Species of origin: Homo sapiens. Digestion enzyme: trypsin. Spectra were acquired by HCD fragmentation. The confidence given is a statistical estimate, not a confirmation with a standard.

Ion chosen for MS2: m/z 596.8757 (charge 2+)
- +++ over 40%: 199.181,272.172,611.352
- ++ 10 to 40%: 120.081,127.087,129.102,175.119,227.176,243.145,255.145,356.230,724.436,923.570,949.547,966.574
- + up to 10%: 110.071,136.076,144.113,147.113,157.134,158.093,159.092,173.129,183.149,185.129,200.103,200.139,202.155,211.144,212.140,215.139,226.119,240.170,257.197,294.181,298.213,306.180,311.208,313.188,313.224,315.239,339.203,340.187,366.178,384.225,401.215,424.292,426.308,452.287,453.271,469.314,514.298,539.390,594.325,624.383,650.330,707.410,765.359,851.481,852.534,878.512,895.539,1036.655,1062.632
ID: ILAK(+43.01)LPIEPR
Confidence: 0.99
Share of listed intensity explained: 72%; Backbone bonds with an ion: 8 of 9; Organism: Homo sapiens; Measured neutral mass: 1191.737 Da
Labelled peaks: int. LA-CO = 157.13, y1-NH3+ = 158.09, y1+ = 175.12, int. LP-CO = 183.15, int. LA = 185.13, a2+ = 199.18, int. LP = 211.14, b2+ = 227.18, int. AK(+43.01) = 243.15, y2-NH3+ = 255.15, y2+ = 272.17, b3+ = 298.21, y5++ = 306.18, int. PIE = 340.19, int. LAK(+43.01) = 356.23, y3+ = 401.22, b4-NH3+ = 452.29, int. LPIE = 453.27, b4+ = 469.31, y4+ = 514.30, y5-NH3+ = 594.33, y5+ = 611.35, y6-NH3+ = 707.41, y6+ = 724.44, y7-NH3+ = 878.51, y7+ = 895.54, y8-NH3+ = 949.55, y8+ = 966.57, y9-NH3+ = 1062.63